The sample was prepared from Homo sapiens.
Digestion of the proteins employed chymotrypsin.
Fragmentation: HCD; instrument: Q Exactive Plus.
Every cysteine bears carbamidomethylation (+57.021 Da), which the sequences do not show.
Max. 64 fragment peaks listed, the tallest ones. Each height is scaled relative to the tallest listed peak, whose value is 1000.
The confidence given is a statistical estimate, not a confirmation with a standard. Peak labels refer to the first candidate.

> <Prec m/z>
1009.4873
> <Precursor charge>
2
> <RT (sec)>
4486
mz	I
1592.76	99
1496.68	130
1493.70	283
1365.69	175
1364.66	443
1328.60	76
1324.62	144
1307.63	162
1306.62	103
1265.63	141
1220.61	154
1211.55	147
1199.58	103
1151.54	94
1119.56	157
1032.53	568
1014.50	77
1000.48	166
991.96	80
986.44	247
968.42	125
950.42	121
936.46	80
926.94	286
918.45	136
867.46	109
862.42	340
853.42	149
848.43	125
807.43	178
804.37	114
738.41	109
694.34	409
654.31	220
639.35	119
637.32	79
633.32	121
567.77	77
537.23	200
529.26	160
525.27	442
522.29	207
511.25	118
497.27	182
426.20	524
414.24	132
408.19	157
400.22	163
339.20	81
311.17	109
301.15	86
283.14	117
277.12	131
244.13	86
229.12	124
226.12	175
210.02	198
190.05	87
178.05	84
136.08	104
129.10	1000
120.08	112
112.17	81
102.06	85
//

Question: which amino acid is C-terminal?
It is phenylalanine (F).

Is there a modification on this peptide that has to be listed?
Yes, cyclisation to pyroglutamate on the N-terminus.

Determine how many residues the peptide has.
A total of 19 residues.

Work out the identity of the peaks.
ion	m/z
imm E	102.06
imm F	120.08
int. PQ	226.12
int. VE	229.12
int. KD	244.13
y2-H2O+	277.12
int. GDK	301.15
b3+	311.17
int. PQI	339.20
int. GDKV	400.22
b4-H2O+	408.19
int. AKDV	414.24
b4+	426.20
a5+	497.27
int. PQIGD	511.25
y4+	522.29
b5+	525.27
y5+	637.32
b6+	654.31
y6+	694.34
b16-NH3++	804.37
y7+	807.43
b17-H2O++	853.42
b17++	862.42
y17++	918.45
b18++	926.94
b10-H2O+	968.42
b10+	986.44
precursor-H2O++	1000.48
y9-H2O+	1014.50
y9+	1032.53
y10+	1119.56
b12+	1211.55
y11+	1220.61
b13-H2O+	1306.62
y12+	1307.63
b13+	1324.62
y13+	1364.66
y14+	1493.70
b15+	1496.68
y15+	1592.76

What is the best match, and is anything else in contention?
[-17.0265]-QAKDVEGSTSPQIGDKVEF
Posterior probability: 99%

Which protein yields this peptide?
Cold shock domain-containing protein E1 (CSDE1, O75534), residues 473 to 491.

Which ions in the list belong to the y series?
y4, y5, y6, y7, y9, y10, y11, y12, y13, y14, y15 and y17.

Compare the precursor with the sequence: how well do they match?
Against the calculated m/z of 1009.4893, the error is -2.0 ppm.